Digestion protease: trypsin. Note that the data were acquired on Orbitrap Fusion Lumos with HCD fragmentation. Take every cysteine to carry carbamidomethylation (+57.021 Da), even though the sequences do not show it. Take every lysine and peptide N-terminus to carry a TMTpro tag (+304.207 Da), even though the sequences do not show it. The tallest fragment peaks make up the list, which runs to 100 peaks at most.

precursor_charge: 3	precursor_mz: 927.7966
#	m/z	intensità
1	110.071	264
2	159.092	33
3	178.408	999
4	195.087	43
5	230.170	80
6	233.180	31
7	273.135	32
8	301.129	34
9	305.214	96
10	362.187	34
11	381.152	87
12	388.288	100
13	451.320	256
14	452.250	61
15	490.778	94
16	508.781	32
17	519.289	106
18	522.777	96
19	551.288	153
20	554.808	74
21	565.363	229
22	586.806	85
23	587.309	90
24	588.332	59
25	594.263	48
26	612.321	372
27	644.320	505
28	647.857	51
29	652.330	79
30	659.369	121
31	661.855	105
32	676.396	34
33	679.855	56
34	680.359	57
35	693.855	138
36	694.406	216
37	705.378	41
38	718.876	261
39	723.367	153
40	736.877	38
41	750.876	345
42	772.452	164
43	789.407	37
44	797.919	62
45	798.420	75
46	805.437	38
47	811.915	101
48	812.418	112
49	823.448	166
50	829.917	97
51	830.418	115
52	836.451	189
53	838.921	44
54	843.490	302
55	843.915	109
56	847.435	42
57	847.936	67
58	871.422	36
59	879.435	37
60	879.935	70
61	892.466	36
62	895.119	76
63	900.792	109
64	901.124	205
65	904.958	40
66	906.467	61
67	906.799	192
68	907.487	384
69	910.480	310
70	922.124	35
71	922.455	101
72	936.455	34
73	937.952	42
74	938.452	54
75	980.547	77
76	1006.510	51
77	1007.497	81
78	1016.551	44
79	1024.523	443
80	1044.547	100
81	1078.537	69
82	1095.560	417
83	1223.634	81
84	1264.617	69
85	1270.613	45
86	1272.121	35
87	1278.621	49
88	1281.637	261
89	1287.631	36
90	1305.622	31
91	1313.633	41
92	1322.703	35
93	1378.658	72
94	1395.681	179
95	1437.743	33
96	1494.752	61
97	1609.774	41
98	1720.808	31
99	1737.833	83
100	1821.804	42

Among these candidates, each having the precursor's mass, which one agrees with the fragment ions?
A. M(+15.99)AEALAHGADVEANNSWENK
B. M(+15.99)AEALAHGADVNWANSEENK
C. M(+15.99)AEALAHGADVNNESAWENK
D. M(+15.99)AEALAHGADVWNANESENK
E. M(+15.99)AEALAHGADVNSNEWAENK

Option B. Matched ions (b and y): 20 for A, 29 for B, 22 for C, 26 for D and 22 for E.

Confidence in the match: confident, 99%
Fragment assignments: 110.071 H immonium, 159.092 W immonium, 195.087 internal HG, 273.135 internal NW-CO, 301.129 internal NW, 305.214 tag ion, 381.152 internal HGAD, 451.320 y(1), 452.250 b(1), 522.777 b(7)++, 551.288 b(8)++, 565.363 y(2), 586.806 b(9)++, 587.309 b(9)++ M+1, 588.332 b(3)-CH4SO, 644.320 b(10)++, 652.330 b(3), 659.369 b(4)-CH4SO, 676.396 y(3)-H2O, 693.855 b(11)++, 694.406 y(3), 723.367 b(4), 750.876 b(12)++, 772.452 b(5)-CH4SO, 805.437 y(4)-H2O, 823.448 y(4), 836.451 b(5), 843.490 b(6)-CH4SO, 843.915 b(13)++, 879.435 b(14)++, 879.935 b(14)++ M+1, 892.466 y(5)-H2O, 906.467 precursor-CH4SO+++, 906.799 precursor-CH4SO+++ M+1, 907.487 b(6), 910.480 y(5), 922.124 precursor-NH3+++, 922.455 precursor-NH3+++ M+1, 936.455 b(15)++, 937.952 y(14)++, 938.452 y(14)++ M+1, 980.547 b(7)-CH4SO, 1006.510 y(6)-H2O, 1007.497 y(6)-NH3, 1016.551 a(7), 1024.523 y(6), 1044.547 b(7), 1078.537 y(7)-NH3, 1095.560 y(7), 1223.634 b(10)-CH4SO, 1264.617 y(8)-NH3, 1281.637 y(8), 1287.631 b(10), 1322.703 b(11)-CH4SO, 1378.658 y(9)-NH3, 1395.681 y(9), 1494.752 y(10), 1609.774 y(11), 1720.808 y(13)-NH3, 1737.833 y(13)